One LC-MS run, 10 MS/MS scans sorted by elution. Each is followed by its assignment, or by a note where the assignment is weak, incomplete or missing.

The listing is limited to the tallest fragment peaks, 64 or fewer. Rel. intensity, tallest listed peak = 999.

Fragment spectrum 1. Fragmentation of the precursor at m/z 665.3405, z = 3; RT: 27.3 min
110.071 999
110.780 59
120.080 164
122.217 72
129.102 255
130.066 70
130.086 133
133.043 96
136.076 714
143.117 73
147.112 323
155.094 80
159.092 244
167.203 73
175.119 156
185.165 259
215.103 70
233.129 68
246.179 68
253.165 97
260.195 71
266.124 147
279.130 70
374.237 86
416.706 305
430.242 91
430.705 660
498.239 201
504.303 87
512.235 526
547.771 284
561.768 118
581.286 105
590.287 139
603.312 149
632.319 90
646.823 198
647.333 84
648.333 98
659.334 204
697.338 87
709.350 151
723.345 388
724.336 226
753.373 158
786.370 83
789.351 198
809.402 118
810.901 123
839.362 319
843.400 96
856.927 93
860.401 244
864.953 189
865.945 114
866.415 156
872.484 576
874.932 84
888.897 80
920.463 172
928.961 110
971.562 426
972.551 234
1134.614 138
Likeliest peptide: HQTQIDHYVGLVNN[Deamidated]QVK - 0.90 / HQTQIDHYVGLVN[Deamidated]NQVK - 0.10
Calculated monoisotopic mass: 1993.0017 Da; Matched intensity: 61%; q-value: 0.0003; Residues whose order the peaks leave open: T3-D6
Explained peaks under the best match:
  110.07 immonium H
  129.10 y1-H2O+
  130.09 y1-NH3+
  136.08 immonium Y
  147.11 y1+
  246.18 y2+
  266.12 b2+
  374.24 y3+
  430.71 b7++
  512.24 b8++
  561.77 b9++
  581.29 b10-H2O++
  590.29 b10++
  603.31 y5+
  646.82 b11++
  659.33 parent-H2O+++
  723.35 b6+
  753.37 b13++
  810.90 b14++
  860.40 b7+
  864.95 y15++
  866.42 b15-NH3++
  872.48 y8+
  874.93 b15++
  920.46 y16-NH3++
  928.96 y16++
  971.56 y9+
  1134.61 y10+

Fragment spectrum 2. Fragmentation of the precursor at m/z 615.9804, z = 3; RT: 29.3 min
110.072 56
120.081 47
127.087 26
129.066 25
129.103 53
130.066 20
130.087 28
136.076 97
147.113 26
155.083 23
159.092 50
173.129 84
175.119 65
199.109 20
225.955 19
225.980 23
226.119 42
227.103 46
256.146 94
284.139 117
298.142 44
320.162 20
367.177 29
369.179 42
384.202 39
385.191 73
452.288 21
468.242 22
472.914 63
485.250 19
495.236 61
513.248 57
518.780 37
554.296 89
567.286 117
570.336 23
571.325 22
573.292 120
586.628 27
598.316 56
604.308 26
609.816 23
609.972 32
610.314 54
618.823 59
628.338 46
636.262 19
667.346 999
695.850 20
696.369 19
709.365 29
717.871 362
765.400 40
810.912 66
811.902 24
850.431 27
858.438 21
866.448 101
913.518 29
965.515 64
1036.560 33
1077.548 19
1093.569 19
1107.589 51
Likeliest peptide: AGPWTPEAAVTH[Carbamidomethyl]PEAVR - 0.40 / AGPWTPEAAVTHPE[Carbamidomethyl]AVR - 0.30 / other - 0.30
Explained peaks under the best match:
  110.07 immonium H
  127.09 internal-GP-CO
  129.07 b2+
  155.08 internal-GP
  159.09 immonium W
  175.12 y1+
  199.11 internal-TP
  226.12 b3+
  227.10 internal-PE
  256.15 internal-PW-CO
  284.14 internal-PW
  298.14 internal-PEA
  369.18 internal-PEAA
  468.24 internal-PEAAV
  485.25 a5+
  495.24 b5-H2O+
  513.25 b5+
  518.78 y9++
  554.30 y10++
  571.33 y5+
  573.29 y15+++
  609.82 y11-H2O++
  609.97 parent-H2O+++
  618.82 y11++
  667.35 y12++
  717.87 y13++
  765.40 y6+
  810.91 y14++
  850.43 y15-H2O++
  866.45 y7+
  965.52 y8+
  1036.56 y9+
  1107.59 y10+

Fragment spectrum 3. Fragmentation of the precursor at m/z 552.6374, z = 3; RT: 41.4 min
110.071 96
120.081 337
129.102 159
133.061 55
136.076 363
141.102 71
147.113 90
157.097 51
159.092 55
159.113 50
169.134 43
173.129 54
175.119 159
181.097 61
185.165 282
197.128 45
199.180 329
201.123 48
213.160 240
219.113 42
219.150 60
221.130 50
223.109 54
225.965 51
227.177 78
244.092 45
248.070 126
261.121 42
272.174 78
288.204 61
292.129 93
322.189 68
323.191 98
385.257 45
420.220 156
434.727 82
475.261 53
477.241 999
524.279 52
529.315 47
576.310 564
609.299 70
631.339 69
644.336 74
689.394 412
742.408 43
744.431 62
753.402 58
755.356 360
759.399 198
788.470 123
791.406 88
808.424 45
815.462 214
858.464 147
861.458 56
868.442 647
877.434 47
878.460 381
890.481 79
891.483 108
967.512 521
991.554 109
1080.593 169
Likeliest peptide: KPDIDE[Carbamidomethyl]IVLVGGSTR - 0.20 / KPD[Carbamidomethyl]IDEIVLVGGSTR - 0.15 / KPDID[Carbamidomethyl]EIVLVGGSTR - 0.15 / other - 0.50
Explained peaks under the best match:
  129.10 internal-VG-CO
  157.10 internal-VG
  175.12 y1+
  185.17 internal-IV-CO
  213.16 internal-IV
  420.22 y4+
  434.73 b7++
  477.24 y5+
  576.31 y6+
  689.39 y7+
  755.36 b6+
  868.44 b7+
  967.51 b8+
  1080.59 b9+

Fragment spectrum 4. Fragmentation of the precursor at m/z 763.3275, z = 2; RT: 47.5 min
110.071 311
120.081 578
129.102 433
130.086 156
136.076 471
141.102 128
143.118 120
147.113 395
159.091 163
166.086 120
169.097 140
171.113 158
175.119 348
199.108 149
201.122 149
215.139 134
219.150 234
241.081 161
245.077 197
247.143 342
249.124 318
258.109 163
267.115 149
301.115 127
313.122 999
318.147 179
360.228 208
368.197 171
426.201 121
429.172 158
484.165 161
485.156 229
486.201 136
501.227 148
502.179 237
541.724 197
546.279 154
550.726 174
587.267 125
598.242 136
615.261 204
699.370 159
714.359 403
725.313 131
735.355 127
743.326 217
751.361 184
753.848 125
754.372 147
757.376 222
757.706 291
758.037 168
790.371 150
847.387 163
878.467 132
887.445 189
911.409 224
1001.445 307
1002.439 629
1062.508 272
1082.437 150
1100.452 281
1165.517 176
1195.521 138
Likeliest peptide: QEEDIGAGDQGLM[Oxidation]F - 0.99
Calculated monoisotopic mass: 1524.6402 Da; Matched intensity: 36%; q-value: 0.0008; Source protein: S-adenosylmethionine synthase (mat1a, A0A8D3DH34); Protein positions: 125-138; Residues whose order the peaks leave open: Q1-E2, E3-D4, G6-A7, G8-G11
Explained peaks:
  120.08 immonium F
  166.09 y1+
  241.08 b2-NH3+
  249.12 y2-CH4SO+
  258.11 b2+
  301.12 internal-GDQ
  313.12 y2+
  318.15 internal-GLM[Oxidation]
  426.20 y3+
  484.17 b4-H2O+
  485.16 b4-NH3+
  502.18 b4+
  587.27 a5+
  598.24 b5-NH3+
  615.26 b5+
  725.31 b7-H2O+
  743.33 b7+
  790.37 y8-CH4SO+
  911.41 y9+
  1082.44 b11-H2O+
  1100.45 b11+
  1195.52 b12-H2O+

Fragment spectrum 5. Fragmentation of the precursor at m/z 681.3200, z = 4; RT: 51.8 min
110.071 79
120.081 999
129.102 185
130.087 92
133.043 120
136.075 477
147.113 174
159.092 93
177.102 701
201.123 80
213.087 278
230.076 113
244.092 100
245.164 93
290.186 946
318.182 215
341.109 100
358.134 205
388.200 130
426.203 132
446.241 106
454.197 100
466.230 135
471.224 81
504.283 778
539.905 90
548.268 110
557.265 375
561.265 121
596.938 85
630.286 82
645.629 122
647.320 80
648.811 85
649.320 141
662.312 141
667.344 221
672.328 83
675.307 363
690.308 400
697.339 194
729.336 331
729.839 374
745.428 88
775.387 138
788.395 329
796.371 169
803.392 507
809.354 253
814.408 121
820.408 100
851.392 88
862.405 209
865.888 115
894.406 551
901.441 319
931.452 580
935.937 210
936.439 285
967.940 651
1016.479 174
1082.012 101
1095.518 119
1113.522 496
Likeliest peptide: [Carbamidomethyl]-FIQDNIFGIC[Carbamidomethyl]PHM[Oxidation]TDDNKDQLK - 0.65 / other - 0.35
Explained peaks:
  110.07 immonium H
  120.08 immonium F
  129.10 y1-H2O+
  130.09 y1-NH3+
  133.04 immonium C(cam)
  147.11 y1+
  177.10 a1+
  230.08 internal-DN
  244.09 internal-QD
  290.19 a2+
  318.18 b2+
  358.13 internal-QDN
  446.24 b3+
  539.91 y13+++
  561.27 b4+
  645.63 y16+++
  675.31 b5+
  697.34 y12-CH4SO++
  729.34 y12++
  729.84 y12++ isotope
  745.43 y6+
  788.40 b6+
  809.35 y13++
  862.41 y15-CH4SO++
  865.89 y14++
  894.41 y15++
  935.94 y16-CH4SO++
  936.44 y16-CH4SO++ isotope
  967.94 y16++

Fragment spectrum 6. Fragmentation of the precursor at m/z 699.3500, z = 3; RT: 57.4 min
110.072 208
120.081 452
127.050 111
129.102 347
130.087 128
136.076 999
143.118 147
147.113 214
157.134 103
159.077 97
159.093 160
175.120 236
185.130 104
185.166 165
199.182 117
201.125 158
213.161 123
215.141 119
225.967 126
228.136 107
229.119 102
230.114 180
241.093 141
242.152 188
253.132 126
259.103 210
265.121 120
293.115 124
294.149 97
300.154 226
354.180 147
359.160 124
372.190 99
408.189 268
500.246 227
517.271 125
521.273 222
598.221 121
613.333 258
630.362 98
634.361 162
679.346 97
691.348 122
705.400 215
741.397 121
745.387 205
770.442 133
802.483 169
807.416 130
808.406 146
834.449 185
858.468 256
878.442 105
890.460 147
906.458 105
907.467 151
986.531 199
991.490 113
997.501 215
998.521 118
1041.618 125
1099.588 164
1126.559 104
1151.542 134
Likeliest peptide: [Carbamidomethyl]-NSIQLQTQEYEALLNM[Oxidation]K - 0.75 / other - 0.25
Explained peaks:
  129.10 y1-H2O+
  130.09 y1-NH3+
  136.08 immonium Y
  147.11 y1+
  241.09 b2-H2O+
  259.10 b2+
  294.15 y2+
  354.18 b3-H2O+
  359.16 internal-TQE
  372.19 b3+
  408.19 y3+
  500.25 b4+
  521.27 y4+
  613.33 b5+
  634.36 y5+
  705.40 y6+
  741.40 b6+
  770.44 y7-CH4SO+
  834.45 y7+
  997.50 y8+
  1126.56 y9+

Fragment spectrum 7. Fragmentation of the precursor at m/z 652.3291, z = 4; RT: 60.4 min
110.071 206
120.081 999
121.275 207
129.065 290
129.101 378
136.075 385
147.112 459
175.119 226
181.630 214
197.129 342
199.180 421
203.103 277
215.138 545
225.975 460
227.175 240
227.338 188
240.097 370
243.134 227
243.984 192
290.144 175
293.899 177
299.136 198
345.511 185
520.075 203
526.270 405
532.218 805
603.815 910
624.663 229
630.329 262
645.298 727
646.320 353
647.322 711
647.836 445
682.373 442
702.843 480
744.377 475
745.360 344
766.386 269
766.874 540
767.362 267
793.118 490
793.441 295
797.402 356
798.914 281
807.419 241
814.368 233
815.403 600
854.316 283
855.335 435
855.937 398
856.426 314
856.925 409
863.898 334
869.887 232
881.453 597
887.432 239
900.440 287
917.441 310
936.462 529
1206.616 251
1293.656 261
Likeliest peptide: [Carbamidomethyl]-TC[Carbamidomethyl]NVLVALEQQSPDIAQGVHVDR - 0.70 / other - 0.30
Explained peaks:
  110.07 immonium H
  175.12 y1+
  215.14 internal-LE-CO
  243.13 internal-LE
  290.14 y2+
  526.27 y4+
  532.22 b4+
  603.82 y11++
  645.30 b5+
  647.32 y12++
  647.84 parent-H2O++++
  682.37 y6+
  702.84 y13-NH3++
  744.38 b6+
  766.39 y14-H2O++
  766.87 y14-NH3++
  797.40 b7-H2O+
  815.40 b7+
  881.45 y8+
  887.43 y16-H2O++
  1206.62 y11+
  1293.66 y12+

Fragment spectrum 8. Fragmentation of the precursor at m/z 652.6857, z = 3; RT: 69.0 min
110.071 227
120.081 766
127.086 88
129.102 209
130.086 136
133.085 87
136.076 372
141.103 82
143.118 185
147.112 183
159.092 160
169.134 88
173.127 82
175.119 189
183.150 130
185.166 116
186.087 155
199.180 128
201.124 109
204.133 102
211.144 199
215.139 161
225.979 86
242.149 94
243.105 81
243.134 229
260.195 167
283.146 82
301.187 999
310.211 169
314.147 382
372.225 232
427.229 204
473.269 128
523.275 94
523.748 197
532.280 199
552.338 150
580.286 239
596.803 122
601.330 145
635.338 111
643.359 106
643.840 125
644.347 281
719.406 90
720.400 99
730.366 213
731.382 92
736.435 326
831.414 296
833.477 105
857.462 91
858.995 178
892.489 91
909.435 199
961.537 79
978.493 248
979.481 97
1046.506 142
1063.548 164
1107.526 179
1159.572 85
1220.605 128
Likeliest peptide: none found

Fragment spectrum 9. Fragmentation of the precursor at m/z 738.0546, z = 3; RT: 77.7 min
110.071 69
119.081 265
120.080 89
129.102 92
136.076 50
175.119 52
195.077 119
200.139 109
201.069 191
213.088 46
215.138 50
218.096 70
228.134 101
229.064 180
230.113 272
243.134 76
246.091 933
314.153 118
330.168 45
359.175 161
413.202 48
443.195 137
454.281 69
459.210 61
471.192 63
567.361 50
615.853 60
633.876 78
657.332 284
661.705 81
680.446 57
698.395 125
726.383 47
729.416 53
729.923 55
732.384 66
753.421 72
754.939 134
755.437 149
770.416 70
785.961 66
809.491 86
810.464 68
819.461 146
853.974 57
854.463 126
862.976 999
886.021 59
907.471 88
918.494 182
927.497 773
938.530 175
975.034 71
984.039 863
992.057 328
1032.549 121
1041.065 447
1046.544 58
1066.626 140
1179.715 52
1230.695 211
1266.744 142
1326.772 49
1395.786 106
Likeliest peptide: MNLESEIESLKEELIH[Carbamidomethyl]LK - 0.75 / other - 0.25
Explained peaks:
  110.07 immonium H
  129.10 y1-H2O+
  200.14 internal-NL-CO
  215.14 internal-LE-CO
  218.10 a2+
  228.13 internal-NL
  229.06 b2-NH3+
  243.13 internal-LE
  246.09 b2+
  330.17 internal-LES
  359.18 b3+
  454.28 y3+
  459.21 internal-LESE
  471.19 b4-NH3+
  567.36 y4+
  633.88 y10++
  680.45 y5+
  698.40 y11++
  732.38 parent-NH3+++
  754.94 y12++
  755.44 y12++ isotope
  809.49 y6+
  819.46 y13++
  853.97 y14-H2O++
  854.46 y14-NH3++
  862.98 y14++
  918.49 y15-H2O++
  927.50 y15++
  938.53 y7+
  975.03 y16-H2O++
  984.04 y16++
  1032.55 y17-NH3++
  1041.07 y17++
  1066.63 y8+
  1179.72 y9+
  1266.74 y10+
  1395.79 y11+

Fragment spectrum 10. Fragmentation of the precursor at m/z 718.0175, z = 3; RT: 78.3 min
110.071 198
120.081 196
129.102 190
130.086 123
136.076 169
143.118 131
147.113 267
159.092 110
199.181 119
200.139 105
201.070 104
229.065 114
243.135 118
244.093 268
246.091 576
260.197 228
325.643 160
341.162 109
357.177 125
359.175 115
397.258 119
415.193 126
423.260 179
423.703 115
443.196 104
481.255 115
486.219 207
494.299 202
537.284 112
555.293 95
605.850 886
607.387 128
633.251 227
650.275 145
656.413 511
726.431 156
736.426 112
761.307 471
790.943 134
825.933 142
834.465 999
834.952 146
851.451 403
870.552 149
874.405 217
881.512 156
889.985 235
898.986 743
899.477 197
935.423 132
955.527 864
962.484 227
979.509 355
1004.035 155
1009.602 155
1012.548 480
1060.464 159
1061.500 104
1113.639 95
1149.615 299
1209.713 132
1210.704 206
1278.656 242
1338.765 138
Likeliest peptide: [Carbamidomethyl]-ADLEM[Oxidation]QIEGLQDELAYLK - 0.70 / other - 0.30
Explained peaks:
  129.10 y1-H2O+
  130.09 y1-NH3+
  136.08 immonium Y
  147.11 y1+
  244.09 b2+
  260.20 y2+
  357.18 b3+
  423.26 y3+
  481.26 y8-H2O++
  486.22 b4+
  494.30 y4+
  607.39 y5+
  633.25 b5+
  736.43 y6+
  761.31 b6+
  851.45 y7+
  874.41 b7+
  962.48 y8-NH3+
  979.51 y8+
  1060.46 b9+
  1149.62 y10+
  1278.66 y11+

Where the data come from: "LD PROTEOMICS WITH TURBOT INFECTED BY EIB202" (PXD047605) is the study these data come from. Material from Scophthalmus maximus was analysed. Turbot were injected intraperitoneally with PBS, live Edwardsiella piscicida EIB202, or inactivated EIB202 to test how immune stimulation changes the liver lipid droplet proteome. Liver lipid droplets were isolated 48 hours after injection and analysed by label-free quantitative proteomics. Sample conditions: material: liver lipid droplets; time: 48 hours post-injection; treatment: PBS injection (control). The digesting enzyme was trypsin. Instrument used: Q Exactive HF. Fragmentation used: HCD.